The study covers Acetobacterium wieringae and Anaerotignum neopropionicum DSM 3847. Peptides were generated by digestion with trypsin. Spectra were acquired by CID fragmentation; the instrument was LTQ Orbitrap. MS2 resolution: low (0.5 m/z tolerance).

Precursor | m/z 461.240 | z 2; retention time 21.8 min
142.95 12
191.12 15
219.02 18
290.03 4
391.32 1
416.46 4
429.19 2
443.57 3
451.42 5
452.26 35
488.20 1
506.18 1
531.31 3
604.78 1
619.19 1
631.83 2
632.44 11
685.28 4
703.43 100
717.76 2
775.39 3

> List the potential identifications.
SMATDIGVK
Reliability: 99%

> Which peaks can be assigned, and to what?
703.43 [y7] | 452.26 [precursor-18^2] | 219.02 [b2] | 191.12 [a2] | 632.44 [y6] | 685.28 [y7-18] | 290.03 [b3] | 416.46 [y4] | 531.31 [y5] | 775.39 [b8] | 488.20 [b5-18] | 506.18 [b5] | 619.19 [b6]

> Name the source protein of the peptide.
AAA family ATPase (FXB42_03320, A0A5D0WV11, Acetobacterium wieringae), residues 180 to 188; the same sequence is also encoded elsewhere (other genes: 1).

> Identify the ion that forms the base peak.
The peak at m/z 703.43 belongs to y7, i.e. the last 7 residues (ATDIGVK), charge 1+.